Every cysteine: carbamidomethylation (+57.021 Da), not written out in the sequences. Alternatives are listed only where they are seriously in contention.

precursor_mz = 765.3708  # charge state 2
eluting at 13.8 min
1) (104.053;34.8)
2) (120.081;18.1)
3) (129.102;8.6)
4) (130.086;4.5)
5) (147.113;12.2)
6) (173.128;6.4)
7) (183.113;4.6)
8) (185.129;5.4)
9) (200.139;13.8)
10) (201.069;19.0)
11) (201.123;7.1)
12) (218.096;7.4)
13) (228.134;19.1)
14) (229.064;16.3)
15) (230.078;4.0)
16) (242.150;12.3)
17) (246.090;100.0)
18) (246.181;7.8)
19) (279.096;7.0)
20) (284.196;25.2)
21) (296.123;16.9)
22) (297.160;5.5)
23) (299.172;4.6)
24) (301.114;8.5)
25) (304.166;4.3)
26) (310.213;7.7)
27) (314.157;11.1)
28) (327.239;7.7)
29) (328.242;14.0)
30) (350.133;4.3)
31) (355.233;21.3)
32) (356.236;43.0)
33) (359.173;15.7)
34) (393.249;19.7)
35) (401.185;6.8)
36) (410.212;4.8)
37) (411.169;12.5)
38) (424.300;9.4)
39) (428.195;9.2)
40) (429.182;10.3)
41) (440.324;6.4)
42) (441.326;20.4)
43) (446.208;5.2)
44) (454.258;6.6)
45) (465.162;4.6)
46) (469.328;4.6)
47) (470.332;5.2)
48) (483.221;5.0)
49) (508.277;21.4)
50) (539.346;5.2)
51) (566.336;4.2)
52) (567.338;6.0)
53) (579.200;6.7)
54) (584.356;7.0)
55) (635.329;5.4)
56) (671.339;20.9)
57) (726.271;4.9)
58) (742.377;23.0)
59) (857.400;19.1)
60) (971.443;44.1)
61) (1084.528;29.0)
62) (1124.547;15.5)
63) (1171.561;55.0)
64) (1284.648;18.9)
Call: MNLSLNDAYDFVK
Probability correct: 99%
Not ruled out: none in contention
Modified residues: none
Theoretical neutral mass: 1528.7232 Da
Precursor mass error: +2.5 ppm
Intensity explained: 63%
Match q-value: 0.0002
Observed mass: 1528.727 Da
Order not shown by the fragments: M1-N2
Annotation:
1) (104.053;34.8) "immonium M"
2) (120.081;18.1) "immonium F"
3) (129.102;8.6) "y1-H2O"
4) (130.086;4.5) "y1-NH3"
5) (147.113;12.2) "y1"
6) (173.128;6.4) "internal-LS-CO"
7) (183.113;4.6) "internal-LS-H2O"
8) (185.129;5.4) "?"
9) (200.139;13.8) "internal-NL-CO"
10) (201.069;19.0) "?"
11) (201.123;7.1) "internal-LS"
12) (218.096;7.4) "a2"
13) (228.134;19.1) "internal-NL"
14) (229.064;16.3) "b2-NH3"
15) (230.078;4.0) "internal-ND"
16) (242.150;12.3) "?"
17) (246.090;100.0) "b2"
18) (246.181;7.8) "y2"
19) (279.096;7.0) "internal-YD"
20) (284.196;25.2) "?"
21) (296.123;16.9) "?"
22) (297.160;5.5) "?"
23) (299.172;4.6) "?"
24) (301.114;8.5) "internal-NDA"
25) (304.166;4.3) "?"
26) (310.213;7.7) "?"
27) (314.157;11.1) "?"
28) (327.239;7.7) "?"
29) (328.242;14.0) "?"
30) (350.133;4.3) "internal-DAY"
31) (355.233;21.3) "?"
32) (356.236;43.0) "?"
33) (359.173;15.7) "b3"
34) (393.249;19.7) "y3"
35) (401.185;6.8) "?"
36) (410.212;4.8) "?"
37) (411.169;12.5) "?"
38) (424.300;9.4) "?"
39) (428.195;9.2) "b4-H2O"
40) (429.182;10.3) "b4-NH3"
41) (440.324;6.4) "?"
42) (441.326;20.4) "?"
43) (446.208;5.2) "b4"
44) (454.258;6.6) "?"
45) (465.162;4.6) "internal-DAYD"
46) (469.328;4.6) "?"
47) (470.332;5.2) "?"
48) (483.221;5.0) "?"
49) (508.277;21.4) "y4"
50) (539.346;5.2) "?"
51) (566.336;4.2) "?"
52) (567.338;6.0) "?"
53) (579.200;6.7) "?"
54) (584.356;7.0) "?"
55) (635.329;5.4) "?"
56) (671.339;20.9) "y5"
57) (726.271;4.9) "?"
58) (742.377;23.0) "y6"
59) (857.400;19.1) "y7"
60) (971.443;44.1) "y8"
61) (1084.528;29.0) "y9"
62) (1124.547;15.5) "?"
63) (1171.561;55.0) "y10"
64) (1284.648;18.9) "y11"

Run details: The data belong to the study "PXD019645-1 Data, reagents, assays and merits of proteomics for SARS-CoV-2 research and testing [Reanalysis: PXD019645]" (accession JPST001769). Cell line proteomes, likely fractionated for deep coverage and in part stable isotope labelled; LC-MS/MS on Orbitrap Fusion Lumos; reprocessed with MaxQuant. Enzyme used for proteolysis: trypsin. Analysis was carried out on Orbitrap Fusion Lumos.